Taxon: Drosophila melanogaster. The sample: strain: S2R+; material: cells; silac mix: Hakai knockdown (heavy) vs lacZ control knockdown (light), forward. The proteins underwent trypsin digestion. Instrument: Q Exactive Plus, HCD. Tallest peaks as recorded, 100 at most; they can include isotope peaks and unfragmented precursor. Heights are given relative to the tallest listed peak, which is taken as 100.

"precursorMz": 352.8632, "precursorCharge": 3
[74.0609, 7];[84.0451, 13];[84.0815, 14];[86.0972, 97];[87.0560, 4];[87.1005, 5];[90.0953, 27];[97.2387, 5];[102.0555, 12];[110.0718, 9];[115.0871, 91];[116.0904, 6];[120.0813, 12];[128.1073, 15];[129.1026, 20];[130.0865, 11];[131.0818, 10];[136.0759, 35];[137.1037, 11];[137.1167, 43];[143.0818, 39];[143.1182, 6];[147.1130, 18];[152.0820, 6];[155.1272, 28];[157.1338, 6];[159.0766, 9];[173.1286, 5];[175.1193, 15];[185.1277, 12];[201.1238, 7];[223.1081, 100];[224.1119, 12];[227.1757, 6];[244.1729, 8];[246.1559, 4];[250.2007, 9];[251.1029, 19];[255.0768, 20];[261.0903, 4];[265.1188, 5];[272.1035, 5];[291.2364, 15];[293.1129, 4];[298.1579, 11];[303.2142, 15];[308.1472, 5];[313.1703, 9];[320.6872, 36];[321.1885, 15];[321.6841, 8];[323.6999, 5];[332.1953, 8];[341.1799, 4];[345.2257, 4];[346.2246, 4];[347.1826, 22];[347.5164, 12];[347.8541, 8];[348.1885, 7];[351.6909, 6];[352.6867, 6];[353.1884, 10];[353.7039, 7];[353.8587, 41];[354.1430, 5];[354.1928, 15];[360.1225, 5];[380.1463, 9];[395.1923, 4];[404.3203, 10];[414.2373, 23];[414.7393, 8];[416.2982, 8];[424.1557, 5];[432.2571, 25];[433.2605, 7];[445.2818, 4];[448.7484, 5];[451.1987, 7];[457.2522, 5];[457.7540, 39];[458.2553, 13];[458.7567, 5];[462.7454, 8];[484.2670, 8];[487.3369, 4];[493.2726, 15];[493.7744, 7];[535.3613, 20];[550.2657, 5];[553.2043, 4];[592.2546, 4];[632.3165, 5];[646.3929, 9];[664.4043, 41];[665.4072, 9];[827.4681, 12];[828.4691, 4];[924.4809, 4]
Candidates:
1) AASYEMLK(+8.01)K(+8.01) [99%]
Elemental formula: C34[13C]12H77N7[15N]4O14S; Share of listed intensity explained: 57%; Bonds covered: 8 of 8; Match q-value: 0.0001; Taxon: Drosophila melanogaster; Precursor neutral mass: 1055.568 Da
Peak identities:
ion	m/z
Imm-E-H2O	84.0451
Imm-L/I	86.0972
Imm-L/I iso1	87.1005
Imm-E	102.0555
a2	115.0871
a2 iso1	116.0904
internal AS-CO	131.0818
Imm-Y	136.0759
y1-H2O	137.1167
b2	143.0818
y1	155.1272
internal AS	159.0766
internal SY-CO	223.1081
internal SY-CO iso1	224.1119
internal LK(+8.01)	250.2007
internal SY	251.1029
internal EM	261.0903
internal YE-CO	265.1188
y2	291.2364
internal YE	293.1129
y5-H2O 2+	323.6999
internal SYE	380.1463
y3	404.3203
y6 2+	414.2373
y6 2+ iso1	414.7393
internal YEM	424.1557
y7-H2O 2+	448.7484
y7 2+	457.7540
y7 2+ iso1	458.2553
y7 2+ iso2	458.7567
y8-H2O 2+	484.2670
y8 2+	493.2726
y8 2+ iso1	493.7744
y4	535.3613
y5-H2O	646.3929
y5	664.4043
y5 iso1	665.4072
y6	827.4681
y6 iso1	828.4691